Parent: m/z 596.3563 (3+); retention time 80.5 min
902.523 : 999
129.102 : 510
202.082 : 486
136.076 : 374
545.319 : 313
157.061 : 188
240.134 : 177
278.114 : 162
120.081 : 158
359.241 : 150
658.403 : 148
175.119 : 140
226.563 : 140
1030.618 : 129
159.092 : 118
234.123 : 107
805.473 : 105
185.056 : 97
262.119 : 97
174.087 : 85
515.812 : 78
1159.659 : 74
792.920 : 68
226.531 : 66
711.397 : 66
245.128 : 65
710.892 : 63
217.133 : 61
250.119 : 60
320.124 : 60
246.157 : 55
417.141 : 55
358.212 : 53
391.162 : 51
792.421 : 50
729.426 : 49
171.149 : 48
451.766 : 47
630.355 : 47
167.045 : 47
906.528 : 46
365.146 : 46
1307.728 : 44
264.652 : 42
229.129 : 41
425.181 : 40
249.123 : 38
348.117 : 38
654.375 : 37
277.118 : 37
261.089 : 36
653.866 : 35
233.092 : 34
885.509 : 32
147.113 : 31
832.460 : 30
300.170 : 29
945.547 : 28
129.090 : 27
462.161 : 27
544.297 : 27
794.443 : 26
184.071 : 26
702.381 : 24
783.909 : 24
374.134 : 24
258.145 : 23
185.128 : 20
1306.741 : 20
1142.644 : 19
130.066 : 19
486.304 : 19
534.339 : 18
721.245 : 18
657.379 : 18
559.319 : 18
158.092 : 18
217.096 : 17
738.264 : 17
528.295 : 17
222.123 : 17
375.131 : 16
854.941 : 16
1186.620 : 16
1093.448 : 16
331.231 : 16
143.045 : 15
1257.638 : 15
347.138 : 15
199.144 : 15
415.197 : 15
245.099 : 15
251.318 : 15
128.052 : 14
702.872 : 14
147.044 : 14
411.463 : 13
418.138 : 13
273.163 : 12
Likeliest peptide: AIIVHPSNLLVALEAAR - probable
PTMs: none | Mass error: +0.3 ppm | Matched intensity: 7% | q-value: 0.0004 | Order taken from the database: A1-I2, I3-H5, P6-N8, L13-A15
What each peak is: 175.12 is y1 +R | 246.16 is y2 +A | 559.32 is y5 +LEA | 630.36 is y6 +A | 729.43 is y7 +V | 185.13 is b2 +AI | 534.34 is b5 +IVH | 832.46 is b8 +PSN | 945.55 is b9 +L | 158.09 is y1-NH3 | 229.13 is y2-NH3 | 300.17 is y3-NH3

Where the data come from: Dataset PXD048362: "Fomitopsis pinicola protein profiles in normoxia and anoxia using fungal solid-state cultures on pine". Species: Fomitopsis pinicola. Enzyme used for proteolysis: trypsin. For these measurements the instrument was Orbitrap Exploris 480.